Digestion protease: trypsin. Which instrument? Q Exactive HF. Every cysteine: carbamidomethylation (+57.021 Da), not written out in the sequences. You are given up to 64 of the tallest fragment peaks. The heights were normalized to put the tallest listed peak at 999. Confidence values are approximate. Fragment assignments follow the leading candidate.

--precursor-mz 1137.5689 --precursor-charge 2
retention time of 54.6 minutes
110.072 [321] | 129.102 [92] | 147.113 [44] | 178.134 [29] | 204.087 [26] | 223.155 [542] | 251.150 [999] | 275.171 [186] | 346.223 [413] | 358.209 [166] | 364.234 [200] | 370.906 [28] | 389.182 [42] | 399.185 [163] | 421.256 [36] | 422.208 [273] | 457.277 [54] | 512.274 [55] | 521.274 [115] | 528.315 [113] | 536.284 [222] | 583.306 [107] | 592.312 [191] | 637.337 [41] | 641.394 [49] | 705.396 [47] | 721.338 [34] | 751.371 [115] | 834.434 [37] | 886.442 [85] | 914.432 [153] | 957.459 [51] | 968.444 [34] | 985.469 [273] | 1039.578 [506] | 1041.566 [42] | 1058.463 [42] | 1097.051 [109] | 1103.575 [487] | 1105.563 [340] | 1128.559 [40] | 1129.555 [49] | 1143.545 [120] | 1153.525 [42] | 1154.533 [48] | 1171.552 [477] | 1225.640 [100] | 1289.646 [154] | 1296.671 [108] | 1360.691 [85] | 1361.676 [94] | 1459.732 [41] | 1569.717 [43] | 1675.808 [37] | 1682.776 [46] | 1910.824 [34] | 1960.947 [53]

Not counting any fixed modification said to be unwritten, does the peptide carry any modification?
Yep: oxidation on M18.

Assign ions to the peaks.
147.113: y1+ +K, 275.171: y3+ +GA, 422.208: y4+ +M(+15.99), 521.274: y5+ +V, 592.312: y6+ +A, 705.396: y7+ +I, 834.434: y8+ +E, 1103.575: y11+ +PTA, 1289.646: y12+ +W, 1360.691: y13+ +A, 251.150: b2+ +HL, 364.234: b3+ +L, 421.256: b4+ +G, 536.284: b5+ +D, 637.337: b6+ +T, 751.371: b7+ +N, 914.432: b8+ +Y, 985.469: b9+ +A, 1171.552: b10+ +W, 1569.717: b14+, 129.102: y1-H2O+, 358.209: y4-CH4SO+, 457.277: y5-CH4SO+, 528.315: y6-CH4SO+, 641.394: y7-CH4SO+, 1039.578: y11-CH4SO+, 346.223: b3-H2O+, 968.444: b9-NH3+, 1154.533: b10-NH3+, 223.155: a2+, 886.442: a8+, 1105.563: prec-CH4SO++, 1128.559: prec-H2O++, 399.185: int PTAE, 512.274: int PTAEI, 583.306: int PTAEIA, 110.072: Imm-H

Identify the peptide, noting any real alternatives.
1) HLLGDTNYAWPTAEIAVM(+15.99)GAK: 0.99

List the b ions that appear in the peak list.
b2, b3, b4, b5, b6, b7, b8, b9, b10 and b14.